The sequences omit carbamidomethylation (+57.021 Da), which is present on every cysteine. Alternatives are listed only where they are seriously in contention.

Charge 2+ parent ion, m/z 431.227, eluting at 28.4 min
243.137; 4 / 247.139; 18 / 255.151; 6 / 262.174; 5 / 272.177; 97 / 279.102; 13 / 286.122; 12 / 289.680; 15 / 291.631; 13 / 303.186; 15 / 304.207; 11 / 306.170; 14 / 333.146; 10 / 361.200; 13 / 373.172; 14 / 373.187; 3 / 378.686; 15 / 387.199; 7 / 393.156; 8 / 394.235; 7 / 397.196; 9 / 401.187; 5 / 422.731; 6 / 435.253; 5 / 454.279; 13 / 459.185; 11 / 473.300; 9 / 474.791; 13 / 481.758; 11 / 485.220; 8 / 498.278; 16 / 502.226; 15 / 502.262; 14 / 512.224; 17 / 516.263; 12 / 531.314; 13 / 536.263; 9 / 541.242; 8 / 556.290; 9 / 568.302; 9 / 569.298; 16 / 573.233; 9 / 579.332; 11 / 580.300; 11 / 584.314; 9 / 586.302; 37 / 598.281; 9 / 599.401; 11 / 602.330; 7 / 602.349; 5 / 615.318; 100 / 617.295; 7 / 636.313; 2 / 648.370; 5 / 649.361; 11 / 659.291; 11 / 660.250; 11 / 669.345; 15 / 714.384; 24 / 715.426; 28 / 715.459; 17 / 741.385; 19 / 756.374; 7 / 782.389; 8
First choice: FVLDDPR - almost certain, 98%
Molecular formula: C39H60N10O12; Explained intensity: 31%; Observed mass: 860.439 Da
Peak assignments:
243.137; 4 ? / 247.139; 18 b2 / 255.151; 6 y2-NH3 / 262.174; 5 ? / 272.177; 97 y2 / 279.102; 13 ? / 286.122; 12 ? / 289.680; 15 ? / 291.631; 13 ? / 303.186; 15 ? / 304.207; 11 ? / 306.170; 14 ? / 333.146; 10 ? / 361.200; 13 ? / 373.172; 14 ? / 373.187; 3 ? / 378.686; 15 ? / 387.199; 7 y3 / 393.156; 8 ? / 394.235; 7 ? / 397.196; 9 ? / 401.187; 5 ? / 422.731; 6 ? / 435.253; 5 ? / 454.279; 13 ? / 459.185; 11 ? / 473.300; 9 ? / 474.791; 13 ? / 481.758; 11 ? / 485.220; 8 ? / 498.278; 16 ? / 502.226; 15 y4 / 502.262; 14 ? / 512.224; 17 ? / 516.263; 12 ? / 531.314; 13 ? / 536.263; 9 ? / 541.242; 8 ? / 556.290; 9 ? / 568.302; 9 ? / 569.298; 16 ? / 573.233; 9 ? / 579.332; 11 ? / 580.300; 11 ? / 584.314; 9 ? / 586.302; 37 ? / 598.281; 9 y5-NH3 / 599.401; 11 ? / 602.330; 7 ? / 602.349; 5 ? / 615.318; 100 y5 / 617.295; 7 ? / 636.313; 2 ? / 648.370; 5 ? / 649.361; 11 ? / 659.291; 11 ? / 660.250; 11 ? / 669.345; 15 ? / 714.384; 24 y6 / 715.426; 28 ? / 715.459; 17 ? / 741.385; 19 ? / 756.374; 7 ? / 782.389; 8 ?

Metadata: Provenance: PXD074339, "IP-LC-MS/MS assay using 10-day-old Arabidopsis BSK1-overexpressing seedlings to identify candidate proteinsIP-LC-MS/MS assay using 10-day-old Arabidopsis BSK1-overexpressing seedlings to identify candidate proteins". The sample was taken from Arabidopsis thaliana. Experimental condition: material: seedlings; time: 10 days; extract: anti-GFP immunoprecipitation. Protease: trypsin. Note that the data were acquired on timsTOF Pro with CID fragmentation.